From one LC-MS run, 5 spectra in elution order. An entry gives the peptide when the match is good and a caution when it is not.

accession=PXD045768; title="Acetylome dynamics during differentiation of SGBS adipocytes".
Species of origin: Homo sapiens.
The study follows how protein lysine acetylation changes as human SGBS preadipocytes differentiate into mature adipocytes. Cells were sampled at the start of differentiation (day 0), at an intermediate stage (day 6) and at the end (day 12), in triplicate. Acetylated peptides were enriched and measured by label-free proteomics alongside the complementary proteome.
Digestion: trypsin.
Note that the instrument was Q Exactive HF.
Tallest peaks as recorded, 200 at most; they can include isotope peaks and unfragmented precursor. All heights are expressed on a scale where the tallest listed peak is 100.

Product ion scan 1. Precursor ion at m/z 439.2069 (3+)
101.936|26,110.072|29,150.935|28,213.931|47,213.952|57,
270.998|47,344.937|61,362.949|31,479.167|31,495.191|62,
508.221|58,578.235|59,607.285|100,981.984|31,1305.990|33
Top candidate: HGDANTIVC[Carbamidomethyl]NSK, highly likely
Error: +0.2 ppm | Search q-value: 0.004 | Protein's organism: Homo sapiens | Measured neutral mass: 1314.599 Da | Stretches of unproven order: H1-N5, T6-I7, C9-K12
Peaks accounted for: y(4) at 508.22; y(5) at 607.29; b(5) at 495.19; b(6)-18 at 578.24; imm. H at 110.07

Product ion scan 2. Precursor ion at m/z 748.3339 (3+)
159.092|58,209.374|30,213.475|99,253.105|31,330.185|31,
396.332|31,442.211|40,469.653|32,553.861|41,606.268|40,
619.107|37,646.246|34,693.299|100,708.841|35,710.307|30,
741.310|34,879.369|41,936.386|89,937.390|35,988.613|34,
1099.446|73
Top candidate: TESPC[Carbamidomethyl]ALVASQYGWSGNMER, highly likely
Error: +0.7 ppm | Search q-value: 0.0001 | Protein's organism: Homo sapiens | Measured neutral mass: 2241.980 Da | Stretches of unproven order: T1-A6, L7-Q11, G16-R20
Peaks accounted for: y(5) at 606.27; y(6) at 693.30; y(7) at 879.37; y(8) at 936.39; y(9) at 1099.45; b(6) at 646.25; b(7)-18 at 741.31; internal PC[Carbamidomethyl]AL at 442.21; imm. W at 159.09; y(8) isotope at 937.39

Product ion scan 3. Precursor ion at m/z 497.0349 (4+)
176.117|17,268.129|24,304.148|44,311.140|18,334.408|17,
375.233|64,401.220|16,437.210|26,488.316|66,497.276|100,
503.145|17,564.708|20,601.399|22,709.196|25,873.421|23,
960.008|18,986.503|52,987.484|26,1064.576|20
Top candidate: DLHLHQEIPTSLLILSR, highly likely
Error: -0.0 ppm | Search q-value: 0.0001 | Protein's organism: Homo sapiens | Measured neutral mass: 1984.110 Da | Stretches of unproven order: D1-E7, P9-L12, L15-R17
Peaks accounted for: y(3) at 375.23; y(4) at 488.32; y(5) at 601.40; b(7) at 873.42; b(7)^2 at 437.21; b(8) at 986.50

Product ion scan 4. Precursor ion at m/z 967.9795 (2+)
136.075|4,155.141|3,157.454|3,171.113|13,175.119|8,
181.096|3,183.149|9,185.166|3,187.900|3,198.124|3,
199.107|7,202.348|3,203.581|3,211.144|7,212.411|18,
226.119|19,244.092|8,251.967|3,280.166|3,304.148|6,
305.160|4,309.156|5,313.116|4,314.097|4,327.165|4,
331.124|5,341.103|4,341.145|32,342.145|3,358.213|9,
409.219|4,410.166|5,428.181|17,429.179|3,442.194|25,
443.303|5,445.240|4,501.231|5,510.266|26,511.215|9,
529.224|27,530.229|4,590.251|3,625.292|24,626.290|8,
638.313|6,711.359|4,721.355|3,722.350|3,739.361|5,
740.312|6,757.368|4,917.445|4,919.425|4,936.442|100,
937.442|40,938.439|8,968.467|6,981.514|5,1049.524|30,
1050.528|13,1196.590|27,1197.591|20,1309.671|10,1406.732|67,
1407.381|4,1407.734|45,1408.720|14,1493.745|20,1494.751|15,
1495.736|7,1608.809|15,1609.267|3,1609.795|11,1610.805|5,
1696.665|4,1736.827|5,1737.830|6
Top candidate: TPQDSPIFLPVDDTSFR, almost certain
Error: +1.2 ppm | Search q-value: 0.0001 | Protein's organism: Homo sapiens | Measured neutral mass: 1933.944 Da | Stretches of unproven order: P10-V11, S15-F16
Peaks accounted for: y(1) at 175.12; y(3) at 409.22; y(4) at 510.27; y(5) at 625.29; y(6) at 740.31; y(8) at 936.44; y(9) at 1049.52; y(10) at 1196.59; y(11) at 1309.67; y(12) at 1406.73; y(13) at 1493.75; y(14) at 1608.81; y(15) at 1736.83; y(16)^2 at 917.45; b(2) at 199.11; b(3) at 327.17; b(4) at 442.19; b(5) at 529.22; b(7) at 739.36; y(2)-17 at 305.16; y(8)-17 at 919.43; b(2)-18 at 181.10; b(3)-18 at 309.16; b(5)-18 at 511.22; b(7)-18 at 721.36; b(9)-18 at 981.51; a(2) at 171.11; a(5) at 501.23; internal PI-28 at 183.15; internal PQ-28 at 198.12; internal PI at 211.14; internal PQ at 226.12; internal QD at 244.09; internal QDS-18 at 313.12; internal QDS at 331.12; internal PQD at 341.15; internal PIF at 358.21; internal SPIF at 445.24; internal PQDSPI at 638.31; internal PQD isotope at 342.15; b(5) isotope at 530.23; y(5) isotope at 626.29; y(8) isotope at 937.44; y(8) 2nd isotope at 938.44; y(9) isotope at 1050.53; y(10) isotope at 1197.59; y(12) isotope at 1407.73; y(13) isotope at 1494.75; y(15) isotope at 1737.83

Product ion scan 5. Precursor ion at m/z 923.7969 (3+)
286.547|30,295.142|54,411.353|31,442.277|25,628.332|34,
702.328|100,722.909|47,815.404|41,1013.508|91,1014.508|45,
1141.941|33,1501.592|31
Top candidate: VATPVDWK[Acetyl]DGDSVMVLPTIPEEEAK via the M+1 peak, about even
Measured neutral mass: 2768.369 Da (M+1 peak)
Peaks accounted for: y(6) at 702.33; y(7) at 815.40; y(9) at 1013.51; y(9) isotope at 1014.51